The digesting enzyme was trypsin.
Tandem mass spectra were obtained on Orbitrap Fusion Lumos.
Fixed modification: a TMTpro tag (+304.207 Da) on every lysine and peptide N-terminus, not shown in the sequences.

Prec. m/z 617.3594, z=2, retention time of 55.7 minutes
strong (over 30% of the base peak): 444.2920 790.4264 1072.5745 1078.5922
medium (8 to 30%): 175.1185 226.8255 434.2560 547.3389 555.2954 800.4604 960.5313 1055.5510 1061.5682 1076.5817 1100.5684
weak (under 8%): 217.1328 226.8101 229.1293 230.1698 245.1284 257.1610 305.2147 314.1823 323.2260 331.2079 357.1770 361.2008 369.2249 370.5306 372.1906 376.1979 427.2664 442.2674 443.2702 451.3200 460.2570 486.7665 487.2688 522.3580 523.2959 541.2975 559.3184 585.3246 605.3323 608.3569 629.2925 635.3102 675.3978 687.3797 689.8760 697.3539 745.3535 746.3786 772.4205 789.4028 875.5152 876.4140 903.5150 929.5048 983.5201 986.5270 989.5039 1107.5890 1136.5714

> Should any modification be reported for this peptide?
The answer is no.

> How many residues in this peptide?
It has 8 residues.

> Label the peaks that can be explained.
y1 at 175.1185, y3 at 331.2079, y4 at 444.2920, y5 at 559.3184, y6 at 687.3797, y7 at 800.4604, b1 at 434.2560, b2 at 547.3389, b3 at 675.3978, b4 at 790.4264, b5 at 903.5150, b6 at 960.5313, y2-NH3 at 257.1610, y3-NH3 at 314.1823, y4-NH3 at 427.2664, b4-H2O at 772.4205, a5 at 875.5152, p-H2O++ at 608.3569, int. LQD at 357.1770, tag ion at 305.2147

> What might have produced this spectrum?
ELQDIGVR
Confidence: confident

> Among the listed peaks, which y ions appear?
y1, y3, y4, y5, y6 and y7.

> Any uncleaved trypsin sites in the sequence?
None.

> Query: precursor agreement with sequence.
m/z (calc) = 617.3597; error = -0.6 ppm.

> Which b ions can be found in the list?
b1, b2, b3, b4, b5 and b6.